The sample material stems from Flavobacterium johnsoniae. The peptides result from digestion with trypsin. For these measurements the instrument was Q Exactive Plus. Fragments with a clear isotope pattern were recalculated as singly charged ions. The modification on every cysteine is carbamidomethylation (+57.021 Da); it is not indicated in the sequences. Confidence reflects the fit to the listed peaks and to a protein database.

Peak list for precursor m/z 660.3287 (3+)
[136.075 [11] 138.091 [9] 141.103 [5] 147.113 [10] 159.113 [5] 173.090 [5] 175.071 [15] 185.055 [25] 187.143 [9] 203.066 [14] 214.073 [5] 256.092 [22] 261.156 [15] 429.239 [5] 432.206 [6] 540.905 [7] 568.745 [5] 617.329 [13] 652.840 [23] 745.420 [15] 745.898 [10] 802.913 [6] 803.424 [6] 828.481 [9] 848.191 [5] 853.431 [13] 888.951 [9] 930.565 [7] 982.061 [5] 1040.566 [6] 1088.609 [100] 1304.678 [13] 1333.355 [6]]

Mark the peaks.
m/z 147.11: y1
m/z 261.16: y2
m/z 617.33: y5
m/z 745.42: y6
m/z 1088.61: y9
m/z 1304.68: y11
m/z 652.84: y11²⁺
m/z 745.90: y13²⁺
m/z 802.91: y14²⁺
m/z 853.43: y15²⁺
m/z 888.95: y16²⁺
m/z 203.07: b2
m/z 185.06: b2-H2O
m/z 256.09: b3-H2O
m/z 175.07: a2
m/z 173.09: internal AT

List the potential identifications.
DSATNSVSEPFVKDQINK (confident, 99%)

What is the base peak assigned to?
m/z 1088.609 is labelled y9, which refers to the last 9 residues (PFVKDQINK), charge 1+.

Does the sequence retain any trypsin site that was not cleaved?
1 missed: after K13.

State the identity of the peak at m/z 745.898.
m/z 745.898 is assigned as y13²⁺, that is, the last 13 residues (SVSEPFVKDQINK), charge 2+.

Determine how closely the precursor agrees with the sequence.
That is an error of 0.0 ppm, since the calculated m/z is 660.3287.